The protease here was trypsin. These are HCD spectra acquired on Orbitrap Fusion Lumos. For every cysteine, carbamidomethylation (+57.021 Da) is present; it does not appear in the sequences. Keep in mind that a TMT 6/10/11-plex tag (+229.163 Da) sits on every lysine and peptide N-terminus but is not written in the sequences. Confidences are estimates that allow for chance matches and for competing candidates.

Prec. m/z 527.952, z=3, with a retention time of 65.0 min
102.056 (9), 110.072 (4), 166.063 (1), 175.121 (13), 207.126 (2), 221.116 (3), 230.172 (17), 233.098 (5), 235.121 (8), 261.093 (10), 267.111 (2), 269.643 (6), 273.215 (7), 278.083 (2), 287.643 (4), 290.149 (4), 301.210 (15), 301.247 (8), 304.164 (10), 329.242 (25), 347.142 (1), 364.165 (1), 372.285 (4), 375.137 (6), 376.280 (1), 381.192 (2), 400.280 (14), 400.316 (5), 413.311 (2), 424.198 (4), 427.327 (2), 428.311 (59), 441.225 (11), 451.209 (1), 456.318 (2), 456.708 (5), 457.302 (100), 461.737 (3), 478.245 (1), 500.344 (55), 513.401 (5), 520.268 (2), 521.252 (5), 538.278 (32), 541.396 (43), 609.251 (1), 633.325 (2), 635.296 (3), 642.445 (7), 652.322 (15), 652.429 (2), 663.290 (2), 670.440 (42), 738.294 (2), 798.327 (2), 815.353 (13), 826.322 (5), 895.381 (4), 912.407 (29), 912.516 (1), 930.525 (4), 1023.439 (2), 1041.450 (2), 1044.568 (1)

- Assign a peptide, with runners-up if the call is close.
  VVLEPM[Dioxidation]NPHER
Confidence: 90%

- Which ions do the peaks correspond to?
  102.056 → immonium E
110.072 → immonium H
175.121 → y1
207.126 → int PH-CO
221.116 → y3^2
230.172 → cleaved tag
233.098 → int PM[Dioxidation]-CO
235.121 → int PH
261.093 → int PM[Dioxidation]
267.111 → int HE
269.643 → y4^2
278.083 → int M[Dioxidation]N
301.247 → a1
304.164 → y2
329.242 → b1
364.165 → int PHE
375.137 → int PM[Dioxidation]N
400.316 → a2
424.198 → y3-NH3
428.311 → b2
441.225 → y3
456.708 → y7^2
513.401 → a3
520.268 → y4-H2O
521.252 → y4-NH3
538.278 → y4
541.396 → b3
609.251 → int PM[Dioxidation]NPH
635.296 → y5-NH3
642.445 → a4
652.322 → y5
652.429 → b4-H2O
670.440 → b4
738.294 → int PM[Dioxidation]NPHE
798.327 → y6-NH3
815.353 → y6
895.381 → y7-NH3
912.407 → y7
912.516 → b6-H2O
930.525 → b6
1023.439 → y8-H2O
1041.450 → y8
1044.568 → b7

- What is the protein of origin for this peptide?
  RNA-binding protein KhpB (khpB, B8G0L4), residues 165 to 175.

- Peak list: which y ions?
  y1, y2, y3, y4, y5, y6, y7 and y8.

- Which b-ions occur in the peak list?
  b1, b2, b3, b4, b6 and b7.